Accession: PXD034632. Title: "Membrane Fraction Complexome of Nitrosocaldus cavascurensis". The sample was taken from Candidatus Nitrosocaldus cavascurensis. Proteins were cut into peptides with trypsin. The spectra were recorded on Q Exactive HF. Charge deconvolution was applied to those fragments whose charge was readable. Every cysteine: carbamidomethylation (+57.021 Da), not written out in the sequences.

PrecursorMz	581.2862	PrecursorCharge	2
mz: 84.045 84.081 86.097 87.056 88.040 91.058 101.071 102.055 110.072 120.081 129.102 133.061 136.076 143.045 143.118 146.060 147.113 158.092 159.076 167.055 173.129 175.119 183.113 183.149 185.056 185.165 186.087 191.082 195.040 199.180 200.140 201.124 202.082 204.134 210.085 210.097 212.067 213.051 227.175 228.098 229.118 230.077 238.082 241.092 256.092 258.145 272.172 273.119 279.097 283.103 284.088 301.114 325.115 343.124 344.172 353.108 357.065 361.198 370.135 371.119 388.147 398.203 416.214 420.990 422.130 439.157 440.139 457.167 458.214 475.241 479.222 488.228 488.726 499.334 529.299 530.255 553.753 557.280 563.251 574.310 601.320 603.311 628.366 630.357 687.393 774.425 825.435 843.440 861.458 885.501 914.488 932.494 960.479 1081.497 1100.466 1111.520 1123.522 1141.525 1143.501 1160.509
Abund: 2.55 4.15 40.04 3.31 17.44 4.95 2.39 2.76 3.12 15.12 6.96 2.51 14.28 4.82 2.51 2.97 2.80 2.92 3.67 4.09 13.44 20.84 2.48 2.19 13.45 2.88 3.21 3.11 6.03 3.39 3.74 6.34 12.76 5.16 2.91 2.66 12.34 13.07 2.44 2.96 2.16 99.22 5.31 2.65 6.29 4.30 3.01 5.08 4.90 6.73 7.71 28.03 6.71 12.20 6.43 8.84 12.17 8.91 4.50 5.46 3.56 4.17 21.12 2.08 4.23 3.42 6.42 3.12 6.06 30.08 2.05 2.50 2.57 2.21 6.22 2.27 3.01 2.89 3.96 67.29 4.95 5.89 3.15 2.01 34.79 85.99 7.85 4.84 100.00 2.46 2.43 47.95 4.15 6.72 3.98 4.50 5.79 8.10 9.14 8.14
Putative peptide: DNASSIVNWR (confident, 99%)
Modified residues: none
Formula: C49H76N16O17
Calculated monoisotopic mass: 1160.5574 Da
Matched intensity: 68%
Bonds covered: 8 of 9
Neutral mass: 1160.558 Da
Matched peaks:
ion	m/z
imm L/I	86.10
imm N	87.06
a1	88.04
y1-NH3	158.09
int(AS)	159.08
int(SI-CO)	173.13
y1	175.12
int(SI-H2O)	183.11
int(NA)	186.09
int(SI)	201.12
a2	202.08
b2-H2O	212.07
b2-NH3	213.05
b2	230.08
a3	273.12
b3-H2O	283.10
b3-NH3	284.09
b3	301.11
y2-NH3	344.17
y2	361.20
b4-H2O	370.14
b4-NH3	371.12
b4	388.15
b5-H2O	457.17
y3-NH3	458.21
y3	475.24
y4-NH3	557.28
y4	574.31
y5	687.39
y6	774.43
y7-H2O	843.44
y7	861.46
y8-H2O	914.49
y8	932.49